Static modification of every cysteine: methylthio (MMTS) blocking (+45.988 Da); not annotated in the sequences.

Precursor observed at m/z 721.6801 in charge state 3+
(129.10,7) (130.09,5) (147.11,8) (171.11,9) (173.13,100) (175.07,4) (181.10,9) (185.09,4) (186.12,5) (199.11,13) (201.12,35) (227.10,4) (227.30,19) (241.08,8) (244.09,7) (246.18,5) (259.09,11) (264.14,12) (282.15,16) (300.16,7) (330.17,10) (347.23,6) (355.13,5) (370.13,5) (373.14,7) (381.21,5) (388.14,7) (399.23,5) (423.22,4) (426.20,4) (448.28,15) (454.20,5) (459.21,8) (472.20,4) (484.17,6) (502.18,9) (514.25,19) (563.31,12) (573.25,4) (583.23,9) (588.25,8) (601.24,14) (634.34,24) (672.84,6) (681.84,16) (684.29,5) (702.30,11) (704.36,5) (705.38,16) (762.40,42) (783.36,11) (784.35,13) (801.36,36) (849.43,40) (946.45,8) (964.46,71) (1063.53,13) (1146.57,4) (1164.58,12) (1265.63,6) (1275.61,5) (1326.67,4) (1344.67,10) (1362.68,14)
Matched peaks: y(1) +K 147.11; y(2) +V 246.18; y(3) +T 347.23; y(4) +T 448.28; y(5) +D 563.31; y(6) +A 634.34; y(7) +A 705.38; y(8) +G 762.40; y(9) +S 849.43; y(10) +D 964.46; y(11) +V 1063.53; y(12) +T 1164.58; y(13) +T 1265.63; y(14) +P 1362.68; y(14)^2 681.84; b(2) +SI 201.12; b(3) +E 330.17; b(4) +E 459.21; b(5) +E 588.25; b(6) +N 702.30; b(7) +V 801.36; y(1)-18 129.10; y(1)-17 130.09; y(10)-18 946.45; y(12)-18 1146.57; y(14)-18 1344.67; y(14)-18^2 672.84; b(6)-18 684.29; b(7)-18 783.36; b(7)-17 784.35; a(2) 173.13; internal PT-28 171.11; internal PT-18 181.10; internal PT 199.11; internal EE-18 241.08; internal EN 244.09; internal EE 259.09; internal PTT-18 282.15; internal PTT 300.16; internal EEN-18 355.13; internal EEE-18 370.13; internal EEN 373.14; internal EEE 388.14; internal VPTT 399.23; internal EENV 472.20; internal EEEN 502.18; internal PTTVD 514.25
Leading candidate: SIEEENVPTTVDSGAADTTVK
Estimated confidence: 0.99
Modified residues: none
Chemical formula: C89H147N23O39
Monoisotopic mass: 2162.0227 Da
Precursor error: -1.9 ppm
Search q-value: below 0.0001
Order not shown by the fragments: S1-I2

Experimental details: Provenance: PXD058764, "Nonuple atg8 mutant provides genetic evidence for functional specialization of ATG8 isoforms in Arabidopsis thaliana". The specimen is from Arabidopsis thaliana. The sample: strain: Col-0; material: seedlings, 7-day-old; extract: streptavidin pull-down of biotinylated proteins, on-bead trypsin digest. Peptides were generated by digestion with trypsin. Mass spectrometer: Orbitrap Exploris 480. Fragmentation method: HCD.